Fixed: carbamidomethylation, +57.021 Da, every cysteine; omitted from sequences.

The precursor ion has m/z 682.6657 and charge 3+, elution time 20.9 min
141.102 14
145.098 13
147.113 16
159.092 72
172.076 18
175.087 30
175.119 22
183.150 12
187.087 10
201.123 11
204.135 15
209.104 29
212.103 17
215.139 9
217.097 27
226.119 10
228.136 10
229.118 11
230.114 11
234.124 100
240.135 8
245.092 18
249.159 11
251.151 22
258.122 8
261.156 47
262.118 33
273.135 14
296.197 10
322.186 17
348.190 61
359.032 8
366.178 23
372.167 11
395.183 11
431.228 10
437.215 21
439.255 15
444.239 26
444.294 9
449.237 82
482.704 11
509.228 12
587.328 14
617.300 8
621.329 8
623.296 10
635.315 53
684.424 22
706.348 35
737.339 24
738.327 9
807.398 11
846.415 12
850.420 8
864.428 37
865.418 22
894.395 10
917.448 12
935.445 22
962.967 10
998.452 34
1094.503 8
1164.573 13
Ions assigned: {"147.113": "y1", "159.092": "imm(W)", "201.123": "internal LD-CO", "204.135": "y2", "209.104": "internal AH", "212.103": "internal AGT-H2O", "229.118": "internal LD", "230.114": "internal AGT", "234.124": "a2", "245.092": "b2-NH3", "251.151": "internal HL", "258.122": "internal WA", "261.156": "y3", "262.118": "b2", "322.186": "internal AHL", "348.190": "y4", "366.178": "internal HLD", "372.167": "internal NWA", "395.183": "internal WAH", "431.228": "y5-H2O", "437.215": "internal AHLD", "449.237": "y5", "509.228": "internal NWAH", "617.300": "y6-H2O", "635.315": "y6", "706.348": "y7", "807.398": "y8", "846.415": "y9-H2O", "864.428": "y9", "865.418": "b7-H2O", "917.448": "y10-H2O", "935.445": "y10", "998.452": "b8", "1094.503": "b9-NH3", "1164.573": "b10-H2O"}
First choice: NFNWAHLDIAGTAWTSGGK [0.99]
Modified residues: none
Matched intensity: 70%
Bonds covered: 12 of 18
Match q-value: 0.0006
Neutral mass: 2044.975 Da
Order not shown by the fragments: N1-F2, N3-D8

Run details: Proteins were digested with trypsin. Fragment spectra were generated by HCD and measured on Q Exactive.